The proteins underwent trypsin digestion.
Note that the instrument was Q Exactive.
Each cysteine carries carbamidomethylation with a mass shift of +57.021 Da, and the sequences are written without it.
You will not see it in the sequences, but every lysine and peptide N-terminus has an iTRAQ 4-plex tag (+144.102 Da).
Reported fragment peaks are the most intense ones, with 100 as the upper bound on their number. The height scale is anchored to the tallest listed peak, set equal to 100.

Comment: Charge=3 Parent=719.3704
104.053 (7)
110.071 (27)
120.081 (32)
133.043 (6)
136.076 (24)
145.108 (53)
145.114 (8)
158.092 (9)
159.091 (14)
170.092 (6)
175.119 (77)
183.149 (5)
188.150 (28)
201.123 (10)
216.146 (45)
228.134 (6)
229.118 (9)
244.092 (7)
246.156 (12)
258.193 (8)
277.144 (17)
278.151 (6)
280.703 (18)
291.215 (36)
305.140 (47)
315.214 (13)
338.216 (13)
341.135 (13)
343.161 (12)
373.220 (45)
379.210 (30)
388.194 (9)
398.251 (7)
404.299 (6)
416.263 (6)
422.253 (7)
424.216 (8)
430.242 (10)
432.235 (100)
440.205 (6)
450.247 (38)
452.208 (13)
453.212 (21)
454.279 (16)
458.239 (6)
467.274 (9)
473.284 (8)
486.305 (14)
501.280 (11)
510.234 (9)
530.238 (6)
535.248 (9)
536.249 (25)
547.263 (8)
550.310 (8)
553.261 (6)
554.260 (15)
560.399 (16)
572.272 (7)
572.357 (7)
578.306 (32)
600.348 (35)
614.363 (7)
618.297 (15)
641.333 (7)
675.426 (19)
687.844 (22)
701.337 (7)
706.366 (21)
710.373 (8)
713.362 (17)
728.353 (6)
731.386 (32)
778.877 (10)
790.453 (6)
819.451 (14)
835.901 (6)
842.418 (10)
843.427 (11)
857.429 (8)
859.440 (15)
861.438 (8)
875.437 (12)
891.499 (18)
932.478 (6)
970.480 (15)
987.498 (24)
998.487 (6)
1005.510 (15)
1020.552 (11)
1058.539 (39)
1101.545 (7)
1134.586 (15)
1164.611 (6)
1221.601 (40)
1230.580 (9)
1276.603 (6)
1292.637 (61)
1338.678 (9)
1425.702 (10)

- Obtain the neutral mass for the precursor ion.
  Computed: 2155.089 Da. Method: (m/z − 1.00728) × 3.

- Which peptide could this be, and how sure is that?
  1. IDINMSGFNETDDLKR	99%

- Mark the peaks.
  y1 (175.12) | y3 (560.40) | y3(2+) (280.70) | y4 (675.43) | y4(2+) (338.22) | y5 (790.45) | y6 (891.50) | y7 (1020.55) | y8 (1134.59) | y9(2+) (641.33) | y10 (1338.68) | y11 (1425.70) | y11(2+) (713.36) | y12(2+) (778.88) | y13(2+) (835.90) | b1 (258.19) | b2 (373.22) | b3 (486.31) | b4 (600.35) | b5 (731.39) | b7 (875.44) | y1-17 (158.09) | b7-18 (857.43) | int(DIN) (343.16) | imm M (104.05) | imm F (120.08) | intact tag (145.11)

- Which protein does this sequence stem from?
  Plastin-3 (Pls3, Q99K51), residues 321 to 336.

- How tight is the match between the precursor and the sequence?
  Error in ppm: +3.3 (calculated m/z 719.3680).

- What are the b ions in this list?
  b1, b2, b3, b4, b5 and b7.

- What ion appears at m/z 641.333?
  m/z 641.333 is y9(2+): the last 9 residues (FNETDDLKR), charge 2+.